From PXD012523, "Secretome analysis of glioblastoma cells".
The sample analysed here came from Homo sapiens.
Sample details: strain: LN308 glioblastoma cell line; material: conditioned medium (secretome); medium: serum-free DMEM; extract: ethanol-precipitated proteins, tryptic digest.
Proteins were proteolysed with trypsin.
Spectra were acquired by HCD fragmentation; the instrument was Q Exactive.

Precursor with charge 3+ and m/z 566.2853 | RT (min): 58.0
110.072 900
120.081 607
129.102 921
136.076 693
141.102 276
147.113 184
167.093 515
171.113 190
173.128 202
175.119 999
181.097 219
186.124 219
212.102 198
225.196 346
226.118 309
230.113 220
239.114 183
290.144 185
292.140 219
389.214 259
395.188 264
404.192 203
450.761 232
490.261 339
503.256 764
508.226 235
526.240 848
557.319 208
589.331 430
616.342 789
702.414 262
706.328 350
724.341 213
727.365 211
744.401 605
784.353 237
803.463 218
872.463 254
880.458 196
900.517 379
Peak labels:
175.119	y1 +R
290.144	y2 +D
389.214	y3 +V
503.256	y4 +N
616.342	y5 +L
744.401	y6 +Q
872.463	y7 +Q
292.140	b2 +H[Carbamidomethyl]P
526.240	b4 +SF
724.341	b6 +PT
727.365	y6-17
508.226	b4-18
706.328	b6-18
404.192	b7-18^2
167.093	a1
212.102	internal TQ-18
230.113	internal TQ
110.072	imm(H)
120.081	imm(F)
Potential peptides:
- H[Carbamidomethyl]PSFPTTQQLNVDR (low)
- [Carbamidomethyl]-HPSFPTTQQLNVDR (very low)
Localization is not certain.
Observed mass: 1695.834 Da